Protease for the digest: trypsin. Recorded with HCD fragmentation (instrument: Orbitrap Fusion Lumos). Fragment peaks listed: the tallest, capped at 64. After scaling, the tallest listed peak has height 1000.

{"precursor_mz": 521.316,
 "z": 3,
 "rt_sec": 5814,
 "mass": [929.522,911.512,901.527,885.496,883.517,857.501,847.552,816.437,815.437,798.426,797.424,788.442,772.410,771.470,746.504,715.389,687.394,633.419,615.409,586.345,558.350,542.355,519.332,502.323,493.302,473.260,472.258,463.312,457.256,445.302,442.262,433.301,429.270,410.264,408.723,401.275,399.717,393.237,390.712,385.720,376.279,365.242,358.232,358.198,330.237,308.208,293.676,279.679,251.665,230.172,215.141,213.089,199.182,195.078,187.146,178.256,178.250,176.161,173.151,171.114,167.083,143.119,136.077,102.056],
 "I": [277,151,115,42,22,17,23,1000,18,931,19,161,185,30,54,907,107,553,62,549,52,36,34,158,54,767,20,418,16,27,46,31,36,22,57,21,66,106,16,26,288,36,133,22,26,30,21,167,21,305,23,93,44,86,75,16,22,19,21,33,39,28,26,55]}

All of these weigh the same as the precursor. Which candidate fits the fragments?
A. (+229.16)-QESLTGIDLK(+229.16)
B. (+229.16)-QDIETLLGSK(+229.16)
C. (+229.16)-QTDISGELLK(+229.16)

Pick B, (+229.16)-QDIETLLGSK(+229.16). How many b and y ions match? 4 for A, 11 for B and 3 for C.

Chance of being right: 0.99
Interpreted peaks: 102.056: imm E, 143.119: int LG-28, 171.114: int LG, 187.146: int TL-28, 215.141: int TL, 230.172: tag ion, 251.665: y3-18^2, 308.208: y4-18^2, 330.237: a1, 358.232: b1, 365.242: y5-17^2, 376.279: y1, 445.302: y2-18, 463.312: y2, 473.260: b2, 502.323: y3-18, 558.350: a3, 586.345: b3, 615.409: y4-18, 633.419: y4, 687.394: a4, 715.389: b4, 746.504: y5, 788.442: a5, 798.426: b5-18, 816.437: b5, 847.552: y6, 901.527: a6, 911.512: b6-18, 929.522: b6